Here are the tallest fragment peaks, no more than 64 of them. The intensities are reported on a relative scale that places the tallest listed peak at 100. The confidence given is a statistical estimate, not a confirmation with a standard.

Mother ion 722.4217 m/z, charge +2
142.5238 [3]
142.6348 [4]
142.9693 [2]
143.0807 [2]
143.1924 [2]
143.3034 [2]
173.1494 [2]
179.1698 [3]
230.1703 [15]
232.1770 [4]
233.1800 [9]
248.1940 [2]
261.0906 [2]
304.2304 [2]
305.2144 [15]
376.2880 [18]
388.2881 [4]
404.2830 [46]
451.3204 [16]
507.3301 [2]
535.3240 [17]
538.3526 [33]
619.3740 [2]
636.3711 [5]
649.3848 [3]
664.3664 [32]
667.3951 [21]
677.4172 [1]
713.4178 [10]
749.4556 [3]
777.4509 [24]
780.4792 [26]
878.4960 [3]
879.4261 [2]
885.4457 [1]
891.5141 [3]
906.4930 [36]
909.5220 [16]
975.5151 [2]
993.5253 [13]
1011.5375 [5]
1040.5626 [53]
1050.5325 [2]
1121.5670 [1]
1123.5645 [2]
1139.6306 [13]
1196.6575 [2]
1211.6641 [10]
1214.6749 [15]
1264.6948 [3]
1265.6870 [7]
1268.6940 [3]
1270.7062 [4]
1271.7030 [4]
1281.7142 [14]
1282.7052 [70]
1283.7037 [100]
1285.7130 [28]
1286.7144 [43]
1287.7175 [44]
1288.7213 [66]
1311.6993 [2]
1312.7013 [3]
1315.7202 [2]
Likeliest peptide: [+304.2071]-VMELESK[+304.2071] (99%)
Modified residues: a TMTpro tag on the N-terminus and a TMTpro tag on K7 | Molecular formula: C51[13C]14H112N10[15N]4O19S | Error: -0.8 ppm | Matched intensity: 44% | From protein: Platelet-activating factor acetylhydrolase IB subunit beta (Pafah1b1, P63005) | Location: 65-71 | Neutral mass: 1442.829 Da
Marked peaks: [(451.3204, "y1 +K[+304.2071]"), (538.3526, "y2 +S"), (667.3951, "y3 +E"), (780.4792, "y4 +L"), (909.5220, "y5 +E"), (1040.5626, "y6 +M"), (404.2830, "b1 +[+304.2071]-V"), (535.3240, "b2 +M"), (664.3664, "b3 +E"), (777.4509, "b4 +L"), (906.4930, "b5 +E"), (993.5253, "b6 +S"), (649.3848, "y3-H2O"), (891.5141, "y5-H2O"), (975.5151, "b6-H2O"), (376.2880, "a1"), (507.3301, "a2"), (636.3711, "a3"), (749.4556, "a4"), (878.4960, "a5"), (713.4178, "p-H2O^2"), (261.0906, "ME internal"), (305.2144, "cleaved tag")]

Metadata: organism=Mus musculus. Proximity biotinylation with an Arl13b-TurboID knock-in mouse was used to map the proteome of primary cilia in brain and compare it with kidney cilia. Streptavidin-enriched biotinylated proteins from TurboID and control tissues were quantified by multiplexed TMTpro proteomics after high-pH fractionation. Recorded for this sample: extract: streptavidin-enriched biotinylated proteins; fraction: fraction 5. The protein sample was treated with trypsin for digestion. Precursors were fragmented using HCD.